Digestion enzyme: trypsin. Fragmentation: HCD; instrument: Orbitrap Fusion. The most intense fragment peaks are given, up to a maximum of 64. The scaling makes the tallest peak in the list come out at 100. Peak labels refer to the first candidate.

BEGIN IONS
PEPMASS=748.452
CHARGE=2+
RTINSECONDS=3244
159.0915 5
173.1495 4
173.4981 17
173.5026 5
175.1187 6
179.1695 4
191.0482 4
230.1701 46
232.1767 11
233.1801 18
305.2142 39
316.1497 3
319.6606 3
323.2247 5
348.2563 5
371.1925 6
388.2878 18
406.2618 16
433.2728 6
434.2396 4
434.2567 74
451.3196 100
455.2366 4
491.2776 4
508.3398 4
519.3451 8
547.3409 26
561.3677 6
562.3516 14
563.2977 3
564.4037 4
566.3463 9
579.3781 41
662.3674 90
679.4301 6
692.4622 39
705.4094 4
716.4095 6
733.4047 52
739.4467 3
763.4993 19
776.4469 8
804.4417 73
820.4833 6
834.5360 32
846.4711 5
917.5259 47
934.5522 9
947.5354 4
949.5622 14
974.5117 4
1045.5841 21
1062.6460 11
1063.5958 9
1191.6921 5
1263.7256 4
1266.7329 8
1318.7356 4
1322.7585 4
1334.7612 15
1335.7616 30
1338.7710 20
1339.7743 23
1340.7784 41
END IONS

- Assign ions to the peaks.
  451.3196: y1 | 579.3781: y2 | 692.4622: y3 | 763.4993: y4 | 834.5360: y5 | 949.5622: y6 | 1062.6460: y7 | 434.2567: b1 | 547.3409: b2 | 662.3674: b3 | 733.4047: b4 | 804.4417: b5 | 917.5259: b6 | 1045.5841: b7 | 561.3677: y2-H2O | 562.3516: y2-NH3 | 406.2618: a1 | 519.3451: a2 | 705.4094: a4 | 776.4469: a5 | 739.4467: precursor-H2O(2+) | 371.1925: internal-IDAA | 305.2142: tag ion

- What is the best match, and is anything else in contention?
  (+304.21)-EIDAALQK(+304.21) - high